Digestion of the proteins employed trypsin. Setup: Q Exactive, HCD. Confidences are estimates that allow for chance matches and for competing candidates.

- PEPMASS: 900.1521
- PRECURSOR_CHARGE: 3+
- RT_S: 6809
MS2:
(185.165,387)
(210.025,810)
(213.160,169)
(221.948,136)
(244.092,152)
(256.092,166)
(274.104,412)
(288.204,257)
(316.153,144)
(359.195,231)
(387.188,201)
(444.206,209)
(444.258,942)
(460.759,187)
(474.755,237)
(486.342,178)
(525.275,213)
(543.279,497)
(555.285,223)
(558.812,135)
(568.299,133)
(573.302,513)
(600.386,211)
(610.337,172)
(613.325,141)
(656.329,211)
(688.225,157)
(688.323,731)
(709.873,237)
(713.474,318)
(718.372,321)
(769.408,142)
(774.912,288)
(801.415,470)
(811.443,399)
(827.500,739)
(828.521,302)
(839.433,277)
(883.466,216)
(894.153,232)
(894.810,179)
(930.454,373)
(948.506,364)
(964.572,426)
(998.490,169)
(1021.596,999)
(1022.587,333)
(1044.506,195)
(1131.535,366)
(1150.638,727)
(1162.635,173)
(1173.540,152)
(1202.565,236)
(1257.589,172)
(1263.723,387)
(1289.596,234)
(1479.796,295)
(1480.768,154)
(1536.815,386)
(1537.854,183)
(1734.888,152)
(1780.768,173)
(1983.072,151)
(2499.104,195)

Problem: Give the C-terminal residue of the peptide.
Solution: That is arginine (R).

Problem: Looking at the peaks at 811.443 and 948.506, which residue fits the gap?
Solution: The residue matching the gap of 137.063 is histidine (H), residue mass 137.059.

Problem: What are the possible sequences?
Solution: AAVDRLNAHTLGSELEGHNLNVVIR
ID confidence: secure, 99%

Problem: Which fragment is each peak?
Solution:
- 1021.596: y9+
- 1150.638: y10+
- 573.302: b11-NH3++
- 964.572: y8+
- 274.104: int. GSE
- 811.443: b8+
- 185.165: int. VI-CO
- 1263.723: y11+
- 1536.815: y14+
- 948.506: b9+
- 718.372: b14++
- 713.474: y6+
- 1479.796: y13+
- 774.912: b15++
- 839.433: b16++
- 288.204: y2+
- 474.755: b9++
- 894.153: precursor-H2O+++
- 359.195: int. TLGS
- 525.275: b10++
- 600.386: y5+
- 387.188: int. LGSE
- 486.342: y4+
- 1162.635: b11+
- 610.337: b12++
- 213.160: int. VI
- 256.092: int. GSE-H2O
- 1734.888: b17+

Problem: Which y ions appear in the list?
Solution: y2, y4, y5, y6, y8, y9, y10, y11, y13 and y14.

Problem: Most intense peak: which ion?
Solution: That peak, m/z 1021.596, is y9+: the last 9 residues (GHNLNVVIR), charge 1+.

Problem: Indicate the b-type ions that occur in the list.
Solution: b8, b9, b10, b11, b12, b14, b15, b16 and b17.

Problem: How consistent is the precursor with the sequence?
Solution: The deviation from the calculated m/z of 900.1510 is +1.3 ppm.